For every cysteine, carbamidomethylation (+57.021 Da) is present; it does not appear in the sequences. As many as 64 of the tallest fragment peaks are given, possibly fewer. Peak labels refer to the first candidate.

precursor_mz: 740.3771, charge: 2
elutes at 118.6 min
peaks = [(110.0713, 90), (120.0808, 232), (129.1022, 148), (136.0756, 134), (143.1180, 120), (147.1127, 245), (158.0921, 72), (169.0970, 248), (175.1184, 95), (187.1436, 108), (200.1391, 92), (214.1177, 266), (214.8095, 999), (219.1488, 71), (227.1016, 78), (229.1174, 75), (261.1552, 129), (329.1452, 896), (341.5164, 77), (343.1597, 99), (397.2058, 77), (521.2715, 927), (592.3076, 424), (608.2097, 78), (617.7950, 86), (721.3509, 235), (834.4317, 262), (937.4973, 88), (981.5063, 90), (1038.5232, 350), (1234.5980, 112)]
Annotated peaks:
m/z 147.11: y1 +K
m/z 261.16: y2 +N
m/z 521.27: y4 +PY
m/z 592.31: y5 +A
m/z 721.35: y6 +E
m/z 834.43: y7 +I
m/z 981.51: y8 +F
m/z 1038.52: y9 +G
m/z 214.12: b2 +VN
m/z 329.15: b3 +D
m/z 129.10: y1-H2O
m/z 169.10: AP internal
m/z 229.12: DL internal
m/z 343.16: NDL internal
m/z 120.08: Imm-F
m/z 136.08: Imm-Y
Best candidate: VNDLGFIEAPYNK
Reliability: very high
Other contenders: nothing close
Chemical formula: C68H102N16O21
Calculated mass: 1478.7405 Da
Bonds covered: 10 of 12
Precursor neutral mass: 1478.740 Da
Order not shown by the fragments: V1-N2, P10-Y11

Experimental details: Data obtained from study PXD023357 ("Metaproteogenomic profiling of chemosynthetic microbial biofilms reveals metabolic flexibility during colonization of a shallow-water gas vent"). The sample: organism: microbial mat metagenome (Epsilon- and Gammaproteobacteria); material: filamentous microbial biofilm; setting: shallow-water marine gas vent, about 3 m depth; extract: total protein, Laemmli buffer and urea, in-gel trypsin digest; method: label-free nanoLC-MS/MS, C18, Q Exactive HF, data-dependent acquisition. Proteins were digested with trypsin.